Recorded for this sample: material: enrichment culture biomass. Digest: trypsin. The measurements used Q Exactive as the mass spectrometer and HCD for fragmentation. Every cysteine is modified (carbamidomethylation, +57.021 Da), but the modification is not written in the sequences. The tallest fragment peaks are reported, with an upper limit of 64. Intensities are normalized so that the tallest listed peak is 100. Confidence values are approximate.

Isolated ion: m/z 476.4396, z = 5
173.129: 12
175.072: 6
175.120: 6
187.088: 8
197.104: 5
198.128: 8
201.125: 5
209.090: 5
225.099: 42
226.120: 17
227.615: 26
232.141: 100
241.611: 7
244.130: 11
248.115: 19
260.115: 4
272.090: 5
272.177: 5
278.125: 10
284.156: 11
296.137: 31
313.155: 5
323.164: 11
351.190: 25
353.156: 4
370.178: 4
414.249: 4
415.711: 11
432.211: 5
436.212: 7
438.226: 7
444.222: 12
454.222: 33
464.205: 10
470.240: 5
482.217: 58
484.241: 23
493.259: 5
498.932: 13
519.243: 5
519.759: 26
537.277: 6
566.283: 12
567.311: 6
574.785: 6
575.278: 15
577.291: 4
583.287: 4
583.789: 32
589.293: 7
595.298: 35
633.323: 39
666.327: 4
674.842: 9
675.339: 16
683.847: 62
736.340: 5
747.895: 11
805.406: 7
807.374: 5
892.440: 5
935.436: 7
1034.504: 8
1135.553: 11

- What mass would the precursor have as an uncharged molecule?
  Using (m/z − 1.00728) × 5, the mass is 2377.162 Da.

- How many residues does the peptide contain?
  21 residues long.

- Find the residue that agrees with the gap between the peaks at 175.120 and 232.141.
  The peaks are 57.021 apart, matching glycine (G) with residue mass 57.021.

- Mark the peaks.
  y1 175.120
y2 232.141
y4 444.222
y6^2 351.190
y7^2 415.711
y8^2 484.241
y8^3 323.164
y9^2 519.759
y10^2 583.789
y11^2 633.323
y12^2 683.847
y13^2 747.895
y13^3 498.932
y14^2 805.406
y14^3 537.277
y15^3 566.283
y16^2 892.440
b2 225.099
b3 296.137
b4 482.217
b4^2 241.611
b5 595.298
y10-H2O^2 574.785
y10-NH3^2 575.278
y12-H2O^2 674.842
y12-NH3^2 675.339
b3-H2O 278.125
b4-H2O 464.205
b5-H2O 577.291
a2 197.104
a4 454.222
internal IS-CO 173.129
internal SS 175.072
internal IS 201.125
internal DK 244.130
internal SDKT 432.211
internal TRPD 470.240

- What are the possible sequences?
  HSAWISSDKTVQAHETRPDGR
Confidence: firm

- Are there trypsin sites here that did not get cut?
  Missed cleavage count: 1; located after K9.

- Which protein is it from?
  Nitrite oxidoreductase subunit A (narG, Q1PZD8, Kuenenia stuttgartiensis), residues 1020 to 1040.